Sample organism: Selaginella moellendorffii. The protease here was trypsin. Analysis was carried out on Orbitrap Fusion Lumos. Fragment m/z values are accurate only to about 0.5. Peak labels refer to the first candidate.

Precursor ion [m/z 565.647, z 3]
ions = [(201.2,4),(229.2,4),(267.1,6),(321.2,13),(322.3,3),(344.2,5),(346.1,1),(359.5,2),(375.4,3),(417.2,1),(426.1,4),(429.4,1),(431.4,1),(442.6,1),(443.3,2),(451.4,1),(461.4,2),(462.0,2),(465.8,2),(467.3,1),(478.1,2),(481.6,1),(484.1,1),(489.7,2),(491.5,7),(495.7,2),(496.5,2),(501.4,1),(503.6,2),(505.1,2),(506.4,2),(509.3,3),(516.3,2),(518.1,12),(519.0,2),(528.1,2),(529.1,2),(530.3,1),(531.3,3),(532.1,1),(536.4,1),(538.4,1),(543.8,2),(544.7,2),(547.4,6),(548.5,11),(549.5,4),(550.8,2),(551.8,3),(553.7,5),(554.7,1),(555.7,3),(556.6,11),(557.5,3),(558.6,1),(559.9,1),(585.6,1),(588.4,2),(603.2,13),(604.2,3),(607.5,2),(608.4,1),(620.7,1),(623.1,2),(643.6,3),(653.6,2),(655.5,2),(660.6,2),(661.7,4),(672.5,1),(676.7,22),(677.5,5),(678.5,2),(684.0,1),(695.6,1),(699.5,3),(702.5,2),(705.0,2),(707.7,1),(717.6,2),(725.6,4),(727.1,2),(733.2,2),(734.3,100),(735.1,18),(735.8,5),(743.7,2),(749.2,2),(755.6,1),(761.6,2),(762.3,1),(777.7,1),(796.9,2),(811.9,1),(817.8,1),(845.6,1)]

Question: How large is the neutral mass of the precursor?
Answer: (m/z − 1.00728) × 3 = 1693.919 Da.

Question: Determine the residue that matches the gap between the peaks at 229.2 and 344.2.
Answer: A residue mass of 115.0, that of aspartate (D), matches the observed gap of 115.0.

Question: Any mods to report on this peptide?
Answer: No modification to report.

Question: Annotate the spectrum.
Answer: 555.7 y5+, 426.1 y8++, 518.1 y10++, 603.2 y12++, 676.7 y13++, 734.3 y14++, 229.2 b2+, 344.2 b3+, 491.5 b4+, 661.7 b6+, 643.6 b6-H2O+

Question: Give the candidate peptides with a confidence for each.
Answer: DLDFAVIATGHGPLLR (almost certain, 99%)

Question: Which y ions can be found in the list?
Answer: y5, y8, y10, y12, y13 and y14.

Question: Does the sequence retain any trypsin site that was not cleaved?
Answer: It has none.

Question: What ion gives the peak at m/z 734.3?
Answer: Peak m/z 734.3 -> y14++: the last 14 residues (DFAVIATGHGPLLR), charge 2+.

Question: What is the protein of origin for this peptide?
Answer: Flavodoxin-like domain-containing protein (SELMODRAFT_448354, D8T6P8), residues 268 to 283 (shared; other genes: 1).